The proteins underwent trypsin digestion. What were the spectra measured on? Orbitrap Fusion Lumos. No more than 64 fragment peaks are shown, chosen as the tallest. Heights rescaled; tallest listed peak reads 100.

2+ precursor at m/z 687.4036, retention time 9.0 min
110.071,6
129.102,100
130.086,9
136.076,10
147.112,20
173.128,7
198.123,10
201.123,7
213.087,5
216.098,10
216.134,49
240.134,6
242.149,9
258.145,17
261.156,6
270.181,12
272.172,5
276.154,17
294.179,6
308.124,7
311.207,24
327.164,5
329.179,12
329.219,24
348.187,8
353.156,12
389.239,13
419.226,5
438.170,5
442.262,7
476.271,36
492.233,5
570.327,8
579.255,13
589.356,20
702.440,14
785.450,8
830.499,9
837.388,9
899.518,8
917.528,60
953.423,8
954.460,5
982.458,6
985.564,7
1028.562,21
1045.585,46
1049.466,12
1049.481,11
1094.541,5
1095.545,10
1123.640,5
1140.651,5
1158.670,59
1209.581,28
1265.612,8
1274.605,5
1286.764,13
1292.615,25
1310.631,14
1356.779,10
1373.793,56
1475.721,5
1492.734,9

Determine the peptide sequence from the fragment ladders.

The precursor has m/z 687.4036 and charge 2+, which gives a neutral mass of 1372.793 Da.

y ions read from the C-terminal end; the starting point is water plus a proton (19.018):
y1 147.112: +128.094 = K
y2 276.154: +129.042 = E
y3 389.239: +113.085 = L/I
y4 476.271: +87.032 = S
y5 589.356: +113.085 = L/I
y6 702.440: +113.084 = L/I
y7 830.499: +128.059 = Q
y8 917.528: +87.029 = S
y9 1045.585: +128.057 = Q
y10 1158.670: +113.085 = L/I
y11 1286.764: +128.094 = K
MH+ exceeds the last y ion by 87.04, corresponding to S

b series, N-terminal end first, starting from the mass of a proton (1.007):
b2 216.134: +215.127 = a gap (could be K + S, in either order)
b3 329.219: +113.085 = L/I
b(n) 785.450: +456.231 = a stretch that the mass alone does not identify
b(n) 985.564: +200.114 = a gap (could be L/I + S, or T + V, in either order)
Gap from the last b ion to MH+ - H2O: 370.23 = a stretch that the mass alone does not identify

Sequence matched: SKLQSQLLSLEK (theoretical mass 1372.793 Da). The masses do not tell L from I, so that choice is not read from the ladders.

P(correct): 0.99
Peak labels: 129.102: y1-H2O | 917.528: y8 | 1158.670: y10 | 1373.793: p | 216.134: b2 | 1045.585: y9 | 476.271: y4 | 329.219: b3 | 311.207: b3-H2O | 1028.562: y9-NH3 | 589.356: y5 | 147.112: y1 | 276.154: y2 | 258.145: y2-H2O | 702.440: y6 | 1286.764: y11 | 389.239: y3 | 329.179: internal-LQS | 216.098: internal-QS | 198.123: b2-H2O | 130.086: y1-NH3 | 830.499: y7 | 242.149: internal-LQ | 785.450: b7 | 899.518: y8-H2O | 173.128: internal-LS-CO | 201.123: internal-LS | 442.262: internal-SQLL | 985.564: b9 | 1140.651: y10-H2O